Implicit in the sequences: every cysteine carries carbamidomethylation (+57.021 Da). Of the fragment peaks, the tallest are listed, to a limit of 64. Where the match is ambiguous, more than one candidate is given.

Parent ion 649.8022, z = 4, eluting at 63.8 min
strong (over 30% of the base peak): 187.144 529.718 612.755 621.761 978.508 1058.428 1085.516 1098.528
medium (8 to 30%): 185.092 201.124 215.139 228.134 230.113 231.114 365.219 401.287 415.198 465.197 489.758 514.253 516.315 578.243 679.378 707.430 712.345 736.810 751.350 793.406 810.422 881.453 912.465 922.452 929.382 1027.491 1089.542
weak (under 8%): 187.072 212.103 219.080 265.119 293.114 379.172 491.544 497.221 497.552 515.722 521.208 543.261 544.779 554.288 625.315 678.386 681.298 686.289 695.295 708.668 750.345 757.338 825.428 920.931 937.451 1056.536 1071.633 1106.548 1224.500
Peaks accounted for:
mz,ion
185.092,PS internal
187.072,EG internal
212.103,TQ-H2O internal
230.113,TQ internal
379.172,b6++
401.287,y3
465.197,b8++
489.758,y8++
497.221,b4-NH3
497.552,b13+++
514.253,b4
516.315,y4
521.208,b9-NH3++
529.718,b9++
544.779,y9-H2O++
578.243,b10++
612.755,b11-H2O++
621.761,b11++
679.378,y5
686.289,b12-H2O++
695.295,b12++
736.810,b13-H2O++
757.338,b6
810.422,y6
881.453,y7
929.382,b8
978.508,y8
1058.428,b9
1089.542,y9-NH3
1224.500,b11-H2O
Hits: {"RYGHNEGDEPSFTQPAMYDIIR": 0.99}
Modified residues: none
Elemental formula: C113H166N32O37S
Theoretical neutral mass: 2595.1812 Da
Mass error: -0.6 ppm
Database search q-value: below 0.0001
Protein match: oxoglutarate dehydrogenase (succinyl-transferring) (sucA, Q1CZK3)
Organism: Myxococcus xanthus
Order taken from the database: R1-H4, N5-E6, G7-D8, I20-R22
Probable second peptide in the scan: TVADSLSATFMR (2+), giving b2 201.124, y5 625.315, y6 712.345, y7 825.428, y8 912.465, y9 1027.491, y10 1098.528

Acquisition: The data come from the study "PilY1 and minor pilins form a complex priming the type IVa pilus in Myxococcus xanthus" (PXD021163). The sample material stems from Myxococcus xanthus DK 1622. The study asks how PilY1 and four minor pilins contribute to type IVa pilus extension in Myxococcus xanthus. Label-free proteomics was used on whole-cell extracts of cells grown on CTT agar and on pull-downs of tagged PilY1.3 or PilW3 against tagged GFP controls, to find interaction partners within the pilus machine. The protease here was trypsin. Acquired on Q Exactive.